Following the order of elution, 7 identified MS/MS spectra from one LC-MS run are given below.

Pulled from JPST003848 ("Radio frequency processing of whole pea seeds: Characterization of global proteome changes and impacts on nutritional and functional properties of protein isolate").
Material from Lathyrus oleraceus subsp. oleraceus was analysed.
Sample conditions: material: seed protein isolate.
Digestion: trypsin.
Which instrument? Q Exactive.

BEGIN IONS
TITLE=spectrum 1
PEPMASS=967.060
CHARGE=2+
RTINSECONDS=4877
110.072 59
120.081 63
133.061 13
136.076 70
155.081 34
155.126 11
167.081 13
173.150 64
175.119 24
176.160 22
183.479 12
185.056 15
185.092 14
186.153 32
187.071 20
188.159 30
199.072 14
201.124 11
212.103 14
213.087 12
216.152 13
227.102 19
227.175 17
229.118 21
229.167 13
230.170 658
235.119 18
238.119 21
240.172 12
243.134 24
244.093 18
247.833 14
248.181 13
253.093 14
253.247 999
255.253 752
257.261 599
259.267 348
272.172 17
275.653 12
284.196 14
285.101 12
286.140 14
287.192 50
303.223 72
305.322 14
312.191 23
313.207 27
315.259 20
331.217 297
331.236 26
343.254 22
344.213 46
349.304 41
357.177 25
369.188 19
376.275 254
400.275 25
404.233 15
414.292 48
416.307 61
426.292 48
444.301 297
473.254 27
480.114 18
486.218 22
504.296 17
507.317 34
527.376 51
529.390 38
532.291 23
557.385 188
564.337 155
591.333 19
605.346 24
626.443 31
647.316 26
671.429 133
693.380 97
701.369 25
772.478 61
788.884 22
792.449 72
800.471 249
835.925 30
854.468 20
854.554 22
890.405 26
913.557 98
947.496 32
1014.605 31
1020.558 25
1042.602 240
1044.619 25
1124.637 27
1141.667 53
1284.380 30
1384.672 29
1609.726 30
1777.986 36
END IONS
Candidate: (tmt)-TLLNELEVVEGMK(tmt), probability 99%
Theoretical neutral mass: 1932.1007 Da
Bonds covered: 12 of 12
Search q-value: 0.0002
Order not shown by the fragments: none
Labelled peaks: 376.275 = y1, 507.317 = y2, 564.337 = y3, 693.380 = y4, 792.449 = y5, 1020.558 = y7, 331.217 = b1, 444.301 = b2, 557.385 = b3, 671.429 = b4, 800.471 = b5, 913.557 = b6, 1042.602 = b7, 1141.667 = b8, 426.292 = b2-H2O, 1124.637 = b8-NH3, 303.223 = a1, 416.307 = a2, 529.390 = a3, 772.478 = a5, 1014.605 = a7, 286.140 = VEG internal, 357.177 = LNE internal, 486.218 = NELE internal, 230.170 = tag ion

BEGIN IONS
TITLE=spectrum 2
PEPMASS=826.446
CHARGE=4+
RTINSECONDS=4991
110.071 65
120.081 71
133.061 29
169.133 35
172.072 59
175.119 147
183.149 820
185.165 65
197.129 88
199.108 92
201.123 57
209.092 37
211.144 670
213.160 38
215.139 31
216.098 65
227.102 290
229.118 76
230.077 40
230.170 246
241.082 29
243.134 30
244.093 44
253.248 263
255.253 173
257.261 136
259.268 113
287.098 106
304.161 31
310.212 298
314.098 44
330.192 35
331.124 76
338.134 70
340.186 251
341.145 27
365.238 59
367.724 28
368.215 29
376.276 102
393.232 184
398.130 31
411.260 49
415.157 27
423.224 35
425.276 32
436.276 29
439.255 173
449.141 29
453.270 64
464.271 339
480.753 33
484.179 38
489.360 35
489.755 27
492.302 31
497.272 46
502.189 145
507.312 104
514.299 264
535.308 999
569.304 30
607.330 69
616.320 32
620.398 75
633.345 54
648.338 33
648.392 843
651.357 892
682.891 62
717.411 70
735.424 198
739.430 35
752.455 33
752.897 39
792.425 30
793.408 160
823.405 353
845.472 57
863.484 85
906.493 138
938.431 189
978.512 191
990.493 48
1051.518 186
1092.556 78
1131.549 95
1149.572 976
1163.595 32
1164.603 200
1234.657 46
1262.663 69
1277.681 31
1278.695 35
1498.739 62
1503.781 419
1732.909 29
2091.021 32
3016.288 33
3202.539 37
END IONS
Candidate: (tmt)-YAAISQDNGLVPIVEPEILLDGDHPIER, probability 99%
Theoretical neutral mass: 3301.7397 Da
Bonds covered: 20 of 27
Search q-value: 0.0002
Species: Pisum sativum
Order not shown by the fragments: V11-E15, P16-E17, G22-D23, P25-I26
Labelled peaks: 175.119 = y1, 304.161 = y2, 514.299 = y4, 651.357 = y5, 823.405 = y7, 938.431 = y8, 1051.518 = y9, 1164.603 = y10, 1277.681 = y11, 1503.781 = y13, 393.232 = b1, 464.271 = b2, 535.308 = b3, 648.392 = b4, 735.424 = b5, 863.484 = b6, 978.512 = b7, 1092.556 = b8, 1149.572 = b9, 1262.663 = b10, 497.272 = y4-NH3, 633.345 = y5-H2O, 717.411 = b5-H2O, 845.472 = b6-H2O, 365.238 = a1, 436.276 = a2, 507.312 = a3, 620.398 = a4, 1234.657 = a10, 169.133 = VP-CO internal, 172.072 = NG internal, 183.149 = PI-CO internal, 185.165 = LV-CO internal, 197.129 = VP internal, 199.108 = EP-CO internal, 201.123 = IS internal, 209.092 = EP-H2O internal, 211.144 = PI internal, 213.160 = LV internal, 215.139 = EI-CO internal, 216.098 = SQ internal, 227.102 = EP internal, 229.118 = VE internal, 230.077 = DN internal, 243.134 = EI internal, 244.093 = QD internal, 287.098 = DNG internal, 310.212 = LVP internal, 331.124 = SQD internal, 340.186 = PEI internal, 415.157 = QDNG internal, 439.255 = PIVE internal, 453.270 = PEIL internal, 110.071 = imm. H, 230.170 = tag ion

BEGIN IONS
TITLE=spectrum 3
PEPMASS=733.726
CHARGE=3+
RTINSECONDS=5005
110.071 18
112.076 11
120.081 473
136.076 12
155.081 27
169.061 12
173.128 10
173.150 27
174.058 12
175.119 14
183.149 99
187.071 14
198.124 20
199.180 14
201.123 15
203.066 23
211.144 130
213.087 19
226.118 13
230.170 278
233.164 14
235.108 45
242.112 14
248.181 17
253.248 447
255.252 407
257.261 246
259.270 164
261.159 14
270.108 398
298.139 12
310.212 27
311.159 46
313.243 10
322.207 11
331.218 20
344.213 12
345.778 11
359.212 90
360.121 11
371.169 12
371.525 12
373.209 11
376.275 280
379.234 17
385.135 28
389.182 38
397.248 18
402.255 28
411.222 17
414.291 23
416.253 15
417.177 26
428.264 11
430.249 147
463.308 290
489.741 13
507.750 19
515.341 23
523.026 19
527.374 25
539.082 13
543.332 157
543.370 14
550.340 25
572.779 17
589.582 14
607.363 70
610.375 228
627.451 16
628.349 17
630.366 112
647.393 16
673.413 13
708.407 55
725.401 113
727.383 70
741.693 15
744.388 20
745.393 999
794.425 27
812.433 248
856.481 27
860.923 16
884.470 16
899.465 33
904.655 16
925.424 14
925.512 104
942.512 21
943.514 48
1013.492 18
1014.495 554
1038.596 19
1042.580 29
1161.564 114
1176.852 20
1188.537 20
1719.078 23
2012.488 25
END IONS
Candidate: (tmt)-EALSDPGDFLLSDFSK(tmt), probability 99%
Theoretical neutral mass: 2198.1513 Da
Bonds covered: 14 of 15
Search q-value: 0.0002
Species: Pisum sativum
Order not shown by the fragments: P6-G7
Labelled peaks: 376.275 = y1, 463.308 = y2, 610.375 = y3, 725.401 = y4, 812.433 = y5, 925.512 = y6, 1038.596 = y7, 359.212 = b1, 430.249 = b2, 543.332 = b3, 630.366 = b4, 745.393 = b5, 899.465 = b7, 1014.495 = b8, 1161.564 = b9, 794.425 = y5-H2O, 727.383 = b5-H2O, 331.218 = a1, 402.255 = a2, 515.341 = a3, 155.081 = PG internal, 173.128 = LS-CO internal, 201.123 = LS internal, 203.066 = SD internal, 213.087 = DP internal, 233.164 = FL-CO internal, 235.108 = FS internal, 261.159 = FL internal, 270.108 = DPG internal, 385.135 = DPGD internal, 417.177 = PGDF internal, 120.081 = imm. F, 230.170 = tag ion

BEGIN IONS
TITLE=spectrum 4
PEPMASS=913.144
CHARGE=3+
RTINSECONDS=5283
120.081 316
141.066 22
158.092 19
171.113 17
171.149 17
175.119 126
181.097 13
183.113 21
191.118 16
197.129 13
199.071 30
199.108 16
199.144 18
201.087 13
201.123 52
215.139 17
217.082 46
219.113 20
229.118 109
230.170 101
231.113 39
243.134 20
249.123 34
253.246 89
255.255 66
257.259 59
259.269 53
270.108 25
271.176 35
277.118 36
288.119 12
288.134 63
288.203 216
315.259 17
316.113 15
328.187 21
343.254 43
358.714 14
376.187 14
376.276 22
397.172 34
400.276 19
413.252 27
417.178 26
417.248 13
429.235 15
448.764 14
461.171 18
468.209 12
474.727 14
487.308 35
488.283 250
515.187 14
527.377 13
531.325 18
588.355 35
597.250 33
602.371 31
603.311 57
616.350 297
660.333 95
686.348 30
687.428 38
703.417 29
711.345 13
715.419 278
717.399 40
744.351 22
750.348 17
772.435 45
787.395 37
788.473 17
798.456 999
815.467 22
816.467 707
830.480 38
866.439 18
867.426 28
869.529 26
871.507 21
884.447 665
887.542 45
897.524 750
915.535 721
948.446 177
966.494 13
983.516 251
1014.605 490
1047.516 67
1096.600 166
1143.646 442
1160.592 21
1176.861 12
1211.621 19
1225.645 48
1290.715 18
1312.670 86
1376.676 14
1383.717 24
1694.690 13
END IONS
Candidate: (tmt)-IGSEVTVVEFASEIVPTM(ox)DAEIR, probability 99%
Theoretical neutral mass: 2736.4095 Da
Bonds covered: 20 of 22
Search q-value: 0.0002
Species: Pisum sativum
Order not shown by the fragments: S12-E13, P16-T17
Labelled peaks: 175.119 = y1, 288.203 = y2, 417.248 = y3, 488.283 = y4, 603.311 = y5, 750.348 = y6, 948.446 = y8, 474.727 = y8++, 1047.516 = y9, 1160.592 = y10, 1376.676 = y12, 343.254 = b1, 400.276 = b2, 487.308 = b3, 616.350 = b4, 715.419 = b5, 816.467 = b6, 915.535 = b7, 1014.605 = b8, 1143.646 = b9, 1290.715 = b10, 158.092 = y1-NH3, 271.176 = y2-NH3, 686.348 = y6-CH4SO, 787.395 = y7-CH4SO, 884.447 = y8-CH4SO, 983.516 = y9-CH4SO, 1096.600 = y10-CH4SO, 1225.645 = y11-CH4SO, 1312.670 = y12-CH4SO, 1383.717 = y13-CH4SO, 798.456 = b6-H2O, 897.524 = b7-H2O, 315.259 = a1, 588.355 = a4, 687.428 = a5, 788.473 = a6, 887.542 = a7, 171.113 = PT-CO internal, 171.149 = VV-CO internal, 181.097 = PT-H2O internal, 183.113 = VT-H2O internal, 191.118 = FA-CO internal, 197.129 = VP internal, 199.071 = SE-H2O internal, 199.108 = PT internal, 199.144 = VV internal, 201.087 = AE internal, 201.123 = VT internal, 215.139 = EI-CO internal, 217.082 = SE internal, 219.113 = FA internal, 229.118 = EV internal, 243.134 = EI internal, 249.123 = EF-CO internal, 270.108 = ASE-H2O internal, 277.118 = EF internal, 288.119 = ASE internal, 316.113 = DAE internal, 328.187 = VVE internal, 376.187 = VEF internal, 429.235 = EVTV internal, 461.171 = PTM(ox)D internal, 120.081 = imm. F, 230.170 = tag ion

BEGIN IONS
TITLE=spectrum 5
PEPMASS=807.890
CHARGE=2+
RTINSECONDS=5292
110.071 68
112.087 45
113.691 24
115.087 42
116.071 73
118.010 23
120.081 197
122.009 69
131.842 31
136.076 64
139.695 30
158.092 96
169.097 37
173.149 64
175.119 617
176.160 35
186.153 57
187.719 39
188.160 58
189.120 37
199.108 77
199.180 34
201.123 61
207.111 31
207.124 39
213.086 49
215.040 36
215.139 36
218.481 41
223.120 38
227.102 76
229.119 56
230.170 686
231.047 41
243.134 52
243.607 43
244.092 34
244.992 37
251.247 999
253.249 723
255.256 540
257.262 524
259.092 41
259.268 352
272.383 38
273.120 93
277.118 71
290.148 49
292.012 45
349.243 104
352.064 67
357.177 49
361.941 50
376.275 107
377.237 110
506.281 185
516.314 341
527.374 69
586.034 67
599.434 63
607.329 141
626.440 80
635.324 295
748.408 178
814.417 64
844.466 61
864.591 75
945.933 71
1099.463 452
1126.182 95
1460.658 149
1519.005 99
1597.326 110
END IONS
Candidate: [+229.1629]-FEELC[+45.9877]SDLLDR, probability 90%
Labelled peaks: 175.119 = y1, 290.148 = y2, 516.314 = y4, 377.237 = b1, 506.281 = b2, 635.324 = b3, 748.408 = b4, 1099.463 = b7, 158.092 = y1-NH3, 273.120 = y2-NH3, 349.243 = a1, 607.329 = a3, 352.064 = C[+45.9877]SD internal, 112.087 = imm. R-NH3, 120.081 = imm. F, 230.170 = tag ion

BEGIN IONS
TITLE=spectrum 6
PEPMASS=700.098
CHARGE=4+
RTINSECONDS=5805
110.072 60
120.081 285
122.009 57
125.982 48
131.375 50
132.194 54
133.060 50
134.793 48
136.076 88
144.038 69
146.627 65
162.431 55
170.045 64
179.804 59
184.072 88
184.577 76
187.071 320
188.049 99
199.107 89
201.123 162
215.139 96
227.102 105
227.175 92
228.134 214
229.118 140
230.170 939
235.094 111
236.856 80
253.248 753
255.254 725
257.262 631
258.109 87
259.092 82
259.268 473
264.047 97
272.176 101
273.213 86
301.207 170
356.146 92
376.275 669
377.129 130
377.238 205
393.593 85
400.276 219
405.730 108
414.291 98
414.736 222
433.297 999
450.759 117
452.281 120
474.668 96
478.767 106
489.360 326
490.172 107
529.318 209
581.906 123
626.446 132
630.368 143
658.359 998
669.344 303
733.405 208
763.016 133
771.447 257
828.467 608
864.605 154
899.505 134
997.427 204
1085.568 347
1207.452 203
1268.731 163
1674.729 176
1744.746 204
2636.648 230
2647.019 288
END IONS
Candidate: [+229.1629]-AVEELGAGEILLNC[+45.9877]IDC[+45.9877]DGQGK[+229.1629], probability 90%
Species: Pisum sativum
Labelled peaks: 376.275 = y1, 433.297 = y2, 733.405 = y5, 997.427 = y7, 301.207 = b1, 400.276 = b2, 529.318 = b3, 658.359 = b4, 771.447 = b5, 828.467 = b6, 899.505 = b7, 1085.568 = b9, 273.213 = a1, 630.368 = a4, 258.109 = AGE internal, 377.129 = LNC[+45.9877] internal, 230.170 = tag ion

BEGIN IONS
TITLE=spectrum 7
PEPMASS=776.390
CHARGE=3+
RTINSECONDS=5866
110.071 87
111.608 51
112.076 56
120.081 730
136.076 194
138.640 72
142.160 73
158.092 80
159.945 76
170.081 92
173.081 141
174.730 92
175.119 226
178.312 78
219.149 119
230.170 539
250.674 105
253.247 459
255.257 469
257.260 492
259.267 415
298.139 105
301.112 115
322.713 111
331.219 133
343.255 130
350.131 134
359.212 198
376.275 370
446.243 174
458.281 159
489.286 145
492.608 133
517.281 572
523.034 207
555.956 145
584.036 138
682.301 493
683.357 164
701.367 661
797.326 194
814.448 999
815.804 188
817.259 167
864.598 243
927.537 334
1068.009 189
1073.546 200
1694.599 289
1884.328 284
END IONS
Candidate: [+229.1629]-ESAPSIIFVDEIDSLC[+45.9877]GTR, probability 90%
Species: Pisum sativum
Labelled peaks: 175.119 = y1, 298.139 = y5++, 682.301 = y6, 797.326 = y7, 359.212 = b1, 446.243 = b2, 517.281 = b3, 701.367 = b5, 814.448 = b6, 927.537 = b7, 158.092 = y1-NH3, 683.357 = b5-H2O, 331.219 = a1, 489.286 = a3, 120.081 = imm. F, 230.170 = tag ion